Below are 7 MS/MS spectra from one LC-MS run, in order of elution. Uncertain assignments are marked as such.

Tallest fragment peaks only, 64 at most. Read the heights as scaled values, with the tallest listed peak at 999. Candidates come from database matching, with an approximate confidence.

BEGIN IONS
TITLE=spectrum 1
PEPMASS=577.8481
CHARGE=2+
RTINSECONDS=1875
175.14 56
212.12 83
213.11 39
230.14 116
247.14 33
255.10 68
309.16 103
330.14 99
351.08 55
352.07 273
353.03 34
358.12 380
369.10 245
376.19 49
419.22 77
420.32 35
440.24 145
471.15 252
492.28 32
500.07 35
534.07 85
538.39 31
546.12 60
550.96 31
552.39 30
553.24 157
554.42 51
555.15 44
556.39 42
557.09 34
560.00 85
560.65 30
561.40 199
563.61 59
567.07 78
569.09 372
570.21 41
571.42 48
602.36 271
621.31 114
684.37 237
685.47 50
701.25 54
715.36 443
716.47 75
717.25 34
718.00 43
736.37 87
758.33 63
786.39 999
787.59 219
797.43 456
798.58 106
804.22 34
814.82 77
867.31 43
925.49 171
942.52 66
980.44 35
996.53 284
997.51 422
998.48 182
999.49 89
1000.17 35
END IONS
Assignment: (tmt)-QLMLAPPR [99%]
Chemical formula: C49[13C]4H92N13[15N]O12S; Theoretical neutral mass: 1153.6844 Da; Error: -2.4 ppm; Bond coverage: 6 of 7; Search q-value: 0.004; From protein: CCR4-NOT transcription complex subunit 11 (CNOT11, Q9UKZ1); Organism: Homo sapiens
Identified fragments: 175.14 is y1; 369.10 is y3; 440.24 is y4; 553.24 is y5; 684.37 is y6; 797.43 is y7; 358.12 is b1; 471.15 is b2; 602.36 is b3; 715.36 is b4; 786.39 is b5; 980.44 is b7; 255.10 is y2-NH3; 351.08 is y3-H2O; 352.07 is y3-NH3; 330.14 is a1; 569.09 is precursor-H2O++; 353.03 is y3-NH3 isotope; 554.42 is y5 isotope; 685.47 is y6 isotope; 716.47 is b4 isotope; 787.59 is b5 isotope; 798.58 is y7 isotope

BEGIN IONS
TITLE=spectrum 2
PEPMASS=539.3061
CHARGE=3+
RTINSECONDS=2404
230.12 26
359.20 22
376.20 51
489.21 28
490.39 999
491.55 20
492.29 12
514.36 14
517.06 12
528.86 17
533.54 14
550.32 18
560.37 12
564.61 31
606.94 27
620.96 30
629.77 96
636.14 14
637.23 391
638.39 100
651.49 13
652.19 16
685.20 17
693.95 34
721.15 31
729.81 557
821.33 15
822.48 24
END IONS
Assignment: none found

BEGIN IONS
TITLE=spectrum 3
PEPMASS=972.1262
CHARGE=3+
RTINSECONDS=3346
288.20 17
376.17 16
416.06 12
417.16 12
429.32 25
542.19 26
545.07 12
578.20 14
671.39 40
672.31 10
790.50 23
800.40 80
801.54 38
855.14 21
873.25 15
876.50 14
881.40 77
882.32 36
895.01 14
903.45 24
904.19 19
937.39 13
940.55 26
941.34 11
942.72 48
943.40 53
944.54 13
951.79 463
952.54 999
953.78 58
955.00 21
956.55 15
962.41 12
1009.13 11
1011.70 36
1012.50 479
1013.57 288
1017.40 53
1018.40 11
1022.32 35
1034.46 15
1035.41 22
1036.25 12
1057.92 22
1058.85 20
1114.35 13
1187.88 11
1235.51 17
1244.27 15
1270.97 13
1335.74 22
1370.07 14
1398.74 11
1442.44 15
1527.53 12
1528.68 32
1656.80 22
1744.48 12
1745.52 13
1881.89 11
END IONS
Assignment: (tmt)-AQIEEPDPPEMETSLDSSEMAK(tmt) with a sodium ion in place of a proton (+21.982 Da) (unlocalised) [90%]
From protein: Remodeling and spacing factor 1 (RSF1, Q96T23); Organism: Homo sapiens
Identified fragments: 881.40 is y6; 790.50 is y12++; 855.14 is y13++; 951.79 is y15++; 1057.92 is y17++; 542.19 is b3; 671.39 is b4; 800.40 is b5; 1012.50 is b7; 1335.74 is b10; 1017.40 is b16++; 672.31 is b4 isotope; 801.54 is b5 isotope; 882.32 is y6 isotope; 1013.57 is b7 isotope

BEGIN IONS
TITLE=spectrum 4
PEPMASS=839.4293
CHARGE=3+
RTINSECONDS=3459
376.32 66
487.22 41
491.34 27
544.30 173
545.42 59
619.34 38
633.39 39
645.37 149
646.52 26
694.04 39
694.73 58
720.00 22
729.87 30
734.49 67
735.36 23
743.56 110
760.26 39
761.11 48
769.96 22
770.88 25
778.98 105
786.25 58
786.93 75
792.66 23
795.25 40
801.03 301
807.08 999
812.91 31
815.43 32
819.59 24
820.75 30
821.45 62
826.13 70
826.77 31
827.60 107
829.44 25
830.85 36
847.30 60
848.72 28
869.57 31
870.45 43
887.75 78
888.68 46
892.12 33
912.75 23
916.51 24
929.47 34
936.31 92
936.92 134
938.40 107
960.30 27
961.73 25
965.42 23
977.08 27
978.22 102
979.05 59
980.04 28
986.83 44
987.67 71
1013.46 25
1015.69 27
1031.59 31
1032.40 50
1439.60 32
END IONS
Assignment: (tmt)-TRPGSFQSLS(ph)DALSDTPAK(tmt) [70%]; else (tmt)-TRPGSFQS(ph)LSDALSDTPAK(tmt) [15%]
Positional isomers that this scan does not fully resolve.
From protein: Spermatogenesis-defective protein 39 homolog (VIPAS39, Q9H9C1); Organism: Homo sapiens
Identified fragments (first sequence): 376.32 is y1; 544.30 is y3; 645.37 is y4; 760.26 is y5; 1031.59 is y8; 821.45 is y13++; 487.22 is b2; 743.56 is b11++; 778.98 is b12++; 936.92 is b15++; 829.44 is y6-H2O; 729.87 is b12-H3PO4++; 887.75 is b15-H3PO4++; 978.22 is b16-H2O++; 938.40 is y15++ or b16-H3PO4++; 807.08 is precursor-H3PO4+++; 545.42 is y3 isotope; 646.52 is y4 isotope

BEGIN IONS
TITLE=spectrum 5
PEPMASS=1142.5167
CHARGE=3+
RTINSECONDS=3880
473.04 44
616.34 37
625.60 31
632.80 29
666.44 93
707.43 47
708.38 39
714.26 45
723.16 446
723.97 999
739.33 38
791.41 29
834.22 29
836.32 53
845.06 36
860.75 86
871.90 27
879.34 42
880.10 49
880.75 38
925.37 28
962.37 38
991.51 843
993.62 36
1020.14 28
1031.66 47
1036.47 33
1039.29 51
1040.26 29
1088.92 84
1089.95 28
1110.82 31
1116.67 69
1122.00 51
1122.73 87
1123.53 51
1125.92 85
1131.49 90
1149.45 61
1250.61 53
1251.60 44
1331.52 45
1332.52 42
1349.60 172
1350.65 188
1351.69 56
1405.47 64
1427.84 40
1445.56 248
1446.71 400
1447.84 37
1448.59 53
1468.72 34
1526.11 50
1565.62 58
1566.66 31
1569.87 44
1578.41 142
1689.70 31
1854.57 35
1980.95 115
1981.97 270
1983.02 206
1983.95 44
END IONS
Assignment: (tmt)-DNSDFDLLTVSETANEPPQDEGN(deam)SFNSPR [65%]; else (tmt)-DNSDFDLLTVSETANEPPQDEGNSFN(deam)SPR [20%]
Positional isomers that this scan does not fully resolve.
From protein: Eukaryotic translation initiation factor 3 subunit D (EIF3D, O15371); Organism: Homo sapiens
Identified fragments (first sequence): 473.04 is y4; 707.43 is y6; 879.34 is y8; 1445.56 is y13; 723.16 is y13++; 845.06 is y15++; 1088.92 is y20++; 1036.47 is b7; 1149.45 is b8; 1250.61 is b9; 1349.60 is b10; 1565.62 is b12; 1980.95 is b16; 1131.49 is b8-H2O; 860.75 is b14-H2O++ or b14-NH3++; 1566.66 is b12 isotope

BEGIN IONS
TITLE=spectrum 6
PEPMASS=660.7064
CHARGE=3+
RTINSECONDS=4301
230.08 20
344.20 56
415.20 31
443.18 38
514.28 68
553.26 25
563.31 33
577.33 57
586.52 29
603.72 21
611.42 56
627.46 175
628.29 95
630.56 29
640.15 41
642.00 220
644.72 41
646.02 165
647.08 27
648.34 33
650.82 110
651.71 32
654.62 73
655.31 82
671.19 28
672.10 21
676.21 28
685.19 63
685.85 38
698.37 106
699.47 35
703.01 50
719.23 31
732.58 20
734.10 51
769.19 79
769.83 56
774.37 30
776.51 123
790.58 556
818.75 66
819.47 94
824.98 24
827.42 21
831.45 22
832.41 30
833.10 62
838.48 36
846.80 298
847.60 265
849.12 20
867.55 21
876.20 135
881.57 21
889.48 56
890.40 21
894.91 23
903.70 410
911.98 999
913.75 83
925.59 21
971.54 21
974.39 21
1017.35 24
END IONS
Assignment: (tmt)-NVAIFTAGQESPIILR + a sodium ion in place of a proton (+21.982 Da) (site open) [40%]
Identified fragments: 611.42 is y5; 698.37 is y6; 553.26 is y10++; 344.20 is b1; 443.18 is b2; 627.46 is b4; 774.37 is b5; 642.00 is b10++; 790.58 is b13++; 846.80 is b14++; 903.70 is b15++; 831.45 is y7-H2O; 415.20 is a2; 628.29 is b4 isotope; 699.47 is y6 isotope

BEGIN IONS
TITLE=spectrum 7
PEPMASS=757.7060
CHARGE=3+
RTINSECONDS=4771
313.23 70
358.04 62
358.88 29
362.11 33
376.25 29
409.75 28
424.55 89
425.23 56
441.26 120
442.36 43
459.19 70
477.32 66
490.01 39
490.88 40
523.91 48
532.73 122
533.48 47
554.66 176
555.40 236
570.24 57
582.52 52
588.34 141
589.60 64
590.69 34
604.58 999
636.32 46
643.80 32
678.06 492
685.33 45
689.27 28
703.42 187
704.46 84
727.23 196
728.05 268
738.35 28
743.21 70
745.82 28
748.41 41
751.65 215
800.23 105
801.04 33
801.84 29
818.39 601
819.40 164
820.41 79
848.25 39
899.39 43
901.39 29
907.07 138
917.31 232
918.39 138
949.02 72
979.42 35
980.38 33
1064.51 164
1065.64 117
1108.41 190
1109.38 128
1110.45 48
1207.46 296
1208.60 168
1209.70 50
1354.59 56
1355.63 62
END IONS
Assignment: (tmt)-FMQDPMEVFVDDET(-h2o)K(tmt) [80%]; else (tmt)-FMQDPMEVFVDDE(-h2o)TK(tmt) [10%]
Positional isomers that this scan does not fully resolve.
From protein: ATP-dependent RNA helicase DDX39A (DDX39A, O00148); Organism: Homo sapiens
Identified fragments (first sequence): 376.25 is y1; 588.34 is y3; 703.42 is y4; 818.39 is y5; 409.75 is y5++; 917.31 is y6; 1064.51 is y7; 532.73 is y7++; 582.52 is y8++; 636.32 is b3; 848.25 is b5; 979.42 is b6; 1108.41 is b7; 554.66 is b7++; 1207.46 is b8; 604.58 is b8++; 1354.59 is b9; 678.06 is b9++; 727.23 is b10++; 907.07 is b13++; 441.26 is y2-H2O; 570.24 is y3-H2O; 685.33 is y4-H2O; 800.23 is y5-H2O; 899.39 is y6-H2O; 704.46 is y4 isotope; 801.04 is y5-H2O isotope; 819.40 is y5 isotope; 918.39 is y6 isotope; 1065.64 is y7 isotope; 1109.38 is b7 isotope; 1208.60 is b8 isotope

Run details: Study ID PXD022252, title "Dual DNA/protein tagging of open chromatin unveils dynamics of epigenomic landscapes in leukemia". The specimen is from Homo sapiens. Biotin-labelled nuclear lysates enriched on streptavidin beads, on-bead LysC/trypsin digestion, TMT labelling, pooling, basic reversed-phase fractionation into 24 fractions; nanoLC on Accucore C18, Orbitrap Fusion with SPS-MS3 TMT quantification. Recorded for this sample: material: nuclear lysate; extract: streptavidin enrichment of biotin-tagged chromatin proteins. The enzyme used for digestion was trypsin. The spectra come from LTQ Orbitrap, and fragmentation was by CID. Fragment tolerance: 0.5 m/z.